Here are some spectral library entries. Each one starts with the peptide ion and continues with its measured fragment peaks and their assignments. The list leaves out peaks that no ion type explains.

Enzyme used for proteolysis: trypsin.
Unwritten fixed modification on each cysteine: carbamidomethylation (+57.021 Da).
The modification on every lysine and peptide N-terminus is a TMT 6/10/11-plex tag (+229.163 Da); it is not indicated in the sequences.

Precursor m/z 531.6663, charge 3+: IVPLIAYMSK
{652.457, 1000} b4
{463.306, 812} y2
{136.075, 738} imm. Y
{442.321, 738} b2
{594.346, 448} y3
{230.169, 361} cleaved tag
{376.274, 328} y1
{765.540, 285} b5
{343.253, 258} b1
{836.577, 232} b6
{624.462, 162} a4
{757.408, 162} y4
{315.258, 99} a1
{828.447, 89} y5
{207.112, 85} AY-CO internal
{539.375, 74} b3
{737.544, 60} a5
{414.325, 49} a2
{235.107, 42} AY internal
{576.335, 39} y8++
{445.294, 35} y2-H2O
Chance of being right: 0.99

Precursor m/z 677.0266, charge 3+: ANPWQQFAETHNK
{376.275, 1000} y1
{415.249, 866} b2
{230.170, 688} cleaved tag
{490.317, 687} y2
{698.380, 390} b4
{110.071, 375} imm. H
{826.438, 331} b5
{120.081, 314} imm. F
{627.376, 299} y3
{314.191, 262} y3++
{728.423, 215} y4
{670.385, 169} a4
{954.497, 164} b6
{301.206, 149} b1
{512.301, 146} b3
{928.502, 135} y6
{284.139, 114} PW internal
{239.113, 108} TH internal
{159.091, 107} imm. W
{857.461, 101} y5
{473.291, 86} y2-NH3
Chance of being right: 0.99

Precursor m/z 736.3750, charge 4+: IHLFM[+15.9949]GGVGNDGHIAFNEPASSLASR
{480.312, 1000} b2
{110.071, 971} imm. H
{788.422, 678} y8
{120.081, 560} imm. F
{593.395, 492} b3
{1249.615, 308} y12
{343.253, 286} b1
{370.736, 241} b4++
{297.201, 229} b3++
{620.335, 226} y6
{444.252, 213} b5++
{501.274, 207} b7++
{740.464, 206} b4
{230.169, 202} cleaved tag
{175.119, 198} y1
{1178.574, 177} y11
{240.659, 162} b2++
{1031.501, 156} y10
{472.764, 139} b6++
{533.303, 134} y5
{315.258, 127} a1
{722.365, 109} b12++
{452.316, 107} a2
{691.370, 106} y7
{527.598, 98} b13+++
{1362.689, 91} y13
{899.453, 88} y9-H2O
Chance of being right: 0.99

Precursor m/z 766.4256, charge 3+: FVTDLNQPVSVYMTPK
{473.328, 1000} y2
{692.380, 649} b4
{376.275, 326} y1
{266.150, 319} PVS-H2O internal
{1047.565, 289} b7
{230.170, 270} cleaved tag
{805.464, 262} b5
{169.133, 233} PV-CO internal
{574.375, 212} y3
{919.507, 195} b6
{868.478, 161} y5
{476.306, 148} b2
{705.415, 145} y4
{377.238, 113} b1
{136.076, 111} imm. Y
{284.160, 98} PVS internal
{197.128, 89} PV internal
{577.353, 79} b3
{243.109, 60} NQ internal
{556.364, 44} y3-H2O
{1019.571, 44} a7
{1030.542, 42} b7-NH3
{228.134, 40} LN internal
{237.167, 39} y2++
{687.403, 36} y4-H2O
{350.171, 35} SVY internal
{1054.578, 35} y7
{1055.583, 35} y7 M+1
Chance of being right: 0.99

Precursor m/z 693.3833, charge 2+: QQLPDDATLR
{460.287, 1000} y4
{486.287, 824} b2
{230.170, 640} cleaved tag
{599.371, 636} b3
{175.119, 616} y1
{575.314, 487} y5
{358.229, 478} b1
{787.394, 340} y7
{926.477, 300} b6
{328.114, 231} PDD internal
{330.233, 211} a1
{811.449, 190} b5
{571.376, 185} a3
{158.092, 121} y1-NH3
{271.177, 114} y2-NH3
{458.292, 108} a2
{900.478, 101} y8
{997.512, 93} b7
{1028.532, 88} y9
{684.867, 82} precursor-NH3++
{288.203, 70} y2
{399.151, 70} PDDA internal
{1098.564, 67} b8
{112.087, 56} imm. R-NH3
{1080.550, 55} b8-H2O
{443.260, 52} y4-NH3
Chance of being right: 0.99